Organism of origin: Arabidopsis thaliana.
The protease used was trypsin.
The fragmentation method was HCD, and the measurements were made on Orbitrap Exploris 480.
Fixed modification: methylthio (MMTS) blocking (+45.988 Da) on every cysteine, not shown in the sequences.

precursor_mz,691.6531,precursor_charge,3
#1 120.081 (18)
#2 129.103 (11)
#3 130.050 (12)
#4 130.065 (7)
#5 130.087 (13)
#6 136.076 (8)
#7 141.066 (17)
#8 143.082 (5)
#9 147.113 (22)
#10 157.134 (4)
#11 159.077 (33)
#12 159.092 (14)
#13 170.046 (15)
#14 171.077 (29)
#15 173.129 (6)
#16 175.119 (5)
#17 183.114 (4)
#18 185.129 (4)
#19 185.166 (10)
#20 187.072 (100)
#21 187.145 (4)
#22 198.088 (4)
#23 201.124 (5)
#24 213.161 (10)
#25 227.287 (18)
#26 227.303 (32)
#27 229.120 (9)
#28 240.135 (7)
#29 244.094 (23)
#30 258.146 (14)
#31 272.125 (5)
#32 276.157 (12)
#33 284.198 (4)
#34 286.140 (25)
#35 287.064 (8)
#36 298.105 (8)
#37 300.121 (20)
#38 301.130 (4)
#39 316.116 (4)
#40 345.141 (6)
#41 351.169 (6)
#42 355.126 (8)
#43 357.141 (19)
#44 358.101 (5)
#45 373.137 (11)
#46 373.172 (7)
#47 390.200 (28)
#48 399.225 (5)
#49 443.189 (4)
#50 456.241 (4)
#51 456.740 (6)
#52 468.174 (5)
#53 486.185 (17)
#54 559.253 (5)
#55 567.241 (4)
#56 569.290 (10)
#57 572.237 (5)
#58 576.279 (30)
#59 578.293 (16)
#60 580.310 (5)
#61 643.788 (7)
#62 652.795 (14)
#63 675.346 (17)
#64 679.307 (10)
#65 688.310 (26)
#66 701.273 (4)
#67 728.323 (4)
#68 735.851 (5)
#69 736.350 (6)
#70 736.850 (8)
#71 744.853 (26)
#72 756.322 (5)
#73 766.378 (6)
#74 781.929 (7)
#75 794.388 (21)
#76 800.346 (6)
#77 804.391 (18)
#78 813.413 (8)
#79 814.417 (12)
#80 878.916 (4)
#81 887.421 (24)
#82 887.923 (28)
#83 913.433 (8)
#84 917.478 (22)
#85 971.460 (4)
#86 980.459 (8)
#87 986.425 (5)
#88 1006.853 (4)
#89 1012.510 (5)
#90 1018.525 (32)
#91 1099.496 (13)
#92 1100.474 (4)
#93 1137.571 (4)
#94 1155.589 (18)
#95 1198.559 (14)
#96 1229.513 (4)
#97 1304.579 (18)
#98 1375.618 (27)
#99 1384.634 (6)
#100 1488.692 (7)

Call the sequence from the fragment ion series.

Taking the precursor at m/z 691.6531 with its charge of 3+, we get a neutral mass of 2071.937 Da.

Reading from the C-terminal end, the y series starts at water plus a proton (19.018):
y1 147.113: +128.095 = K
y2 276.157: +129.044 = E
y3 390.200: +114.043 = N
y4 576.279: +186.079 = W
y5 675.346: +99.067 = V
y6 804.391: +129.045 = E
y7 917.478: +113.087 = L/I
y8 1018.525: +101.047 = T
y9 1155.589: +137.064 = H
y10 1304.579: +148.990 = C(+45.99)
y11 1375.618: +71.039 = A
y12 1488.692: +113.074 = L/I
Delta (MH+ - last y): 584.25 = an unassigned stretch

We read the b series from the N-terminus, starting from a proton (1.007):
b ion 171.077: +170.070 = an unassigned stretch
b ion 300.121: +129.044 = E
b ion 357.141: +57.020 = G
b ion 486.185: +129.044 = E

The complement of y 1488.692 lies 99.08 from b 486.185: V

Together the steps give <gap 170.070>EGEVLACHTLEVWNEK, with each open stretch written as its mass. I and L are not distinguished.

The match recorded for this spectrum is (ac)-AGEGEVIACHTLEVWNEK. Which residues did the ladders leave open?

- (ac)-AG: calculated 170.069, observed 170.070
Total: 2071.934 Da calculated, 2071.937 Da from the precursor.

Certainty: very strong, 99%
Peak labels: 129.10 y1-H2O; 130.09 y1-NH3; 143.08 a2; 147.11 y1; 157.13 IA-CO internal; 159.08 GE-CO internal; 159.09 imm(W); 171.08 b2; 185.13 IA internal; 185.17 VI-CO internal; 187.07 GE internal; 201.12 EV-CO internal; 213.16 VI internal; 229.12 EV internal; 244.09 NE internal; 258.15 y2-H2O; 272.13 a3; 276.16 y2; 284.20 VIA internal; 286.14 GEV internal; 287.06 CH internal; 298.11 EGE-H2O internal; 300.12 b3; 301.13 WN internal; 316.12 EGE internal; 357.14 b4; 358.10 ACH internal; 373.14 GEGE internal; 373.17 y3-NH3; 390.20 y3; 399.23 GEVI internal; 468.17 b5-H2O; 486.19 b5; 559.25 y4-NH3; 567.24 b6-H2O; 569.29 y9-H2O 2+; 576.28 y4; 578.29 y9 2+; 643.79 y10-H2O 2+; 652.80 y10 2+; 675.35 y5; 679.31 y11-H2O 2+; 688.31 y11 2+; 735.85 y12-H2O 2+; 736.35 y12-NH3 2+; 736.85 y12-NH3 2+ 13C; 744.85 y12 2+; 794.39 y13 2+; 804.39 y6; 878.92 y15-NH3 2+; 887.42 y15 2+; 887.92 y15 2+ 13C; 917.48 y7; 971.46 y17-H2O 2+; 980.46 y17 2+; 1018.53 y8; 1137.57 y9-H2O; 1155.59 y9; 1304.58 y10; 1375.62 y11; 1488.69 y12